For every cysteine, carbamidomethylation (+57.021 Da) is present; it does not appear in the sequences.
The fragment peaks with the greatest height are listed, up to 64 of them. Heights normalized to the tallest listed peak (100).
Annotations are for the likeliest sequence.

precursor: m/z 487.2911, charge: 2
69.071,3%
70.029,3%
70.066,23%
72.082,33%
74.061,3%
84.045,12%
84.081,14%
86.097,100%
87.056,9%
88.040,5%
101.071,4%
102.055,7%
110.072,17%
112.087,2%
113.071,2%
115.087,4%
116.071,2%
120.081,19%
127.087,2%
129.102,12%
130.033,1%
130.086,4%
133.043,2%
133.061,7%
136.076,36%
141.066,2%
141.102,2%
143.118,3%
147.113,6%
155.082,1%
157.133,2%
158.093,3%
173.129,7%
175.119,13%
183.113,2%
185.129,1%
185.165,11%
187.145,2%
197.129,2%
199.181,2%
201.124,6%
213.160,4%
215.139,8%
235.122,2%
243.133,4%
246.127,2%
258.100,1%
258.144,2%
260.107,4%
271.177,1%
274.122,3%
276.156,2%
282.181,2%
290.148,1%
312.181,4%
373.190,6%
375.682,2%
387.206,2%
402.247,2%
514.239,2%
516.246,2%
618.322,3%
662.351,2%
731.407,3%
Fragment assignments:
147.113  y1
276.156  y2
662.351  y5
213.160  b2
129.102  y1-H2O
130.086  y1-NH3
258.144  y2-H2O
185.165  a2
373.190  internal LVC
387.206  internal CLI
516.246  internal CLIE
72.082  imm(V)
84.045  imm(E-H2O)
84.081  imm(K-NH3)
86.097  imm(L/I)
102.055  imm(E)
133.043  imm(C(cam))
Suggested sequence: VLVCLIEK
Conf.: highly likely
PTMs: only the fixed ones; Precursor mass error: -0.1 ppm; Residues the ladder does not order: V1-L2, C4-I6

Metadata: Proteolytic enzyme: trypsin. Fragmentation method: HCD.